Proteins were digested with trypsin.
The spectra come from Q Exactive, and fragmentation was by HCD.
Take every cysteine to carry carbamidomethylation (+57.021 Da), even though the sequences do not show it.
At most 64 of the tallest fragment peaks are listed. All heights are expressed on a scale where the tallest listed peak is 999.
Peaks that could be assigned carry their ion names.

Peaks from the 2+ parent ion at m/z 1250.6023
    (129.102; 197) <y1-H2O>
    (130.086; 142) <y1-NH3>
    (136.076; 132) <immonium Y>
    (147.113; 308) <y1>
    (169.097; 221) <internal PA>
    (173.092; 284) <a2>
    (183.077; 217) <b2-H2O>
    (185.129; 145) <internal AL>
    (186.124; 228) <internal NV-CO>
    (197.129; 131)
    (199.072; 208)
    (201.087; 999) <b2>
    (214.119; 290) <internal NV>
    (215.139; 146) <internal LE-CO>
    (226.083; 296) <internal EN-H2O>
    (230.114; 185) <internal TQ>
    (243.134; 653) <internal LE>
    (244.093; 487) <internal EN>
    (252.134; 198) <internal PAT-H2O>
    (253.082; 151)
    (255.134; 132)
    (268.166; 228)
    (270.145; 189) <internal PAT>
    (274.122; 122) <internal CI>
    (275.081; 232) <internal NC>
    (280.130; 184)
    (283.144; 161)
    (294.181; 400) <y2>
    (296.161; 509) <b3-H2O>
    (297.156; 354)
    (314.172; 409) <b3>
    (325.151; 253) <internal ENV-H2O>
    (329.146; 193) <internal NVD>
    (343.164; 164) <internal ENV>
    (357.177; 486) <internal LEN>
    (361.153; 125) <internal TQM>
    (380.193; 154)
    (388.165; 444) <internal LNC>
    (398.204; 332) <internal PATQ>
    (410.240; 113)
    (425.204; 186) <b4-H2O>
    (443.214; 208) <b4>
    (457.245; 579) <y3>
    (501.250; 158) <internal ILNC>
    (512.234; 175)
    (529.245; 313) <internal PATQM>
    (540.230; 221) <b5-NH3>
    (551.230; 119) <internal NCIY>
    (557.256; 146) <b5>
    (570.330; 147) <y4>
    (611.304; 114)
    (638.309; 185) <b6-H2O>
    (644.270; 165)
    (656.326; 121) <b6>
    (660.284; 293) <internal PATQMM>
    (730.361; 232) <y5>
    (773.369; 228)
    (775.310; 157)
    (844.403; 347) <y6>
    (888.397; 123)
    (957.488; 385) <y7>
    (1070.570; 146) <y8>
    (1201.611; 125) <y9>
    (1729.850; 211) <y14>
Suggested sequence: EALENVDPATQMMILNCIYFK (0.99)
Calculated monoisotopic mass: 2499.1848 Da
Matched intensity: 83%
Stretches of unproven order: E1-A2, P8-M12